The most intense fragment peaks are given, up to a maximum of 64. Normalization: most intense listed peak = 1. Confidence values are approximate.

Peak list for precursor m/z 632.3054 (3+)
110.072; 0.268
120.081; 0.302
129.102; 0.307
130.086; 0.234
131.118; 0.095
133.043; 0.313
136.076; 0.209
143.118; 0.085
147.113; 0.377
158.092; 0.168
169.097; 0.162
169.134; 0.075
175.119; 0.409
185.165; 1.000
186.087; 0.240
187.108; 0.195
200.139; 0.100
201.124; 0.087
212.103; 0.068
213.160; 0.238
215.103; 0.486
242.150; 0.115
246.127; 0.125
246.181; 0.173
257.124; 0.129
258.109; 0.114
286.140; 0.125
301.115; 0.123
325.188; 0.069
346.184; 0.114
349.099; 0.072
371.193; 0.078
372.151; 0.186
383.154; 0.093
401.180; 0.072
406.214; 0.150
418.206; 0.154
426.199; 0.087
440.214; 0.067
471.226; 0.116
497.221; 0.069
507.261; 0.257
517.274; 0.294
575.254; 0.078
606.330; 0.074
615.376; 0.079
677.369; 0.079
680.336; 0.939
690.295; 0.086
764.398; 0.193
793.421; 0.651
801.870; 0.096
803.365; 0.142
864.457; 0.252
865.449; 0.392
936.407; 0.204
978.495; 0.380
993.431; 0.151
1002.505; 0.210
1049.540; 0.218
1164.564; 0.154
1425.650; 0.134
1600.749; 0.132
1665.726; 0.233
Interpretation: VLQEFM(ox)EHTSAVTC(cam)VK
Posterior probability: 99%
Mods: oxidation on M6 and carbamidomethylation on C14
Monoisotopic mass: 1893.8965 Da
Explained intensity: 38%
Bonds covered: 11 of 15
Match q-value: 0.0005
Neutral mass: 1893.894 Da
Order taken from the database: V1-L2, Q3-E4, F5-E7
Fragment annotation:
H immonium: 110.072
F immonium: 120.081
y1-H2O: 129.102
y1-NH3: 130.086
C(cam) immonium: 133.043
y1: 147.113
a2: 185.165
b2: 213.160
y2: 246.181
internal LQE: 371.193
y3: 406.214
y4: 507.261
y5: 606.330
y6: 677.369
y7: 764.398
y8: 865.449
y9: 1002.505
y12: 1425.650
y14-NH3: 1665.726

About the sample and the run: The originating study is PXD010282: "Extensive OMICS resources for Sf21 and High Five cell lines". Organisms in this study: Spodoptera frugiperda and Trichoplusia ni. Experimental condition: strain: Sf21; material: cells; extract: tryptic peptides, high pH reversed-phase prefractionated; method: MaxQuant Andromeda peak list, HCD FTMS. Cleaved with trypsin. Multiply charged fragments may be listed at their singly charged m/z, since the data were charge-deconvoluted.